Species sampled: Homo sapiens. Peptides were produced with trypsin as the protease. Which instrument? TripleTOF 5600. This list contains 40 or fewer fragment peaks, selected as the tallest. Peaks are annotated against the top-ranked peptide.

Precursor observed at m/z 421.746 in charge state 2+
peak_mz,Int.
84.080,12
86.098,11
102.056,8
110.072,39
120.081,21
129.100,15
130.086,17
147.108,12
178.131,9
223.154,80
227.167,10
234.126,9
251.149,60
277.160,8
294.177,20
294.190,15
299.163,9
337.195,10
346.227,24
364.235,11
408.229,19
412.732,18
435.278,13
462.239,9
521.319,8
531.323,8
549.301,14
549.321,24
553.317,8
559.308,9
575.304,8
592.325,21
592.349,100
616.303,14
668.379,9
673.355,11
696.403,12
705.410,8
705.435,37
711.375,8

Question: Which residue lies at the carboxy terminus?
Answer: The residue is lysine (K).

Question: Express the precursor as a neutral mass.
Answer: 841.477 Da, from (m/z − 1.00728) × 2.

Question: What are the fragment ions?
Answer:
m/z 592.35: y5+
m/z 223.15: a2+
m/z 251.15: b2+
m/z 110.07: immonium H
m/z 705.44: y6+
m/z 549.32: b5+
m/z 346.23: b3-H2O+
m/z 120.08: immonium F
m/z 294.18: y2+
m/z 408.23: y3+
m/z 130.09: y1-NH3+
m/z 435.28: b4+
m/z 84.08: immonium K-NH3
m/z 86.10: immonium L/I
m/z 364.24: b3+
m/z 462.24: y4-NH3+
m/z 521.32: a5+
m/z 277.16: y2-NH3+

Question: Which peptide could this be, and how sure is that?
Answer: HILANFK
Posterior probability: 98%
Not ruled out: none found

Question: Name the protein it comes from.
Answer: Translationally-controlled tumor protein (TPT1, P13693), residues 124 to 130 (not unique: other genes encoding it, 1).

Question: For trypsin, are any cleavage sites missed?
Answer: No.

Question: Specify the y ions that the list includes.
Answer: y2, y3, y5 and y6.

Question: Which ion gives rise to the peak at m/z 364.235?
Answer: The peak at m/z 364.235 belongs to b3+, i.e. the first 3 residues (HIL), charge 1+.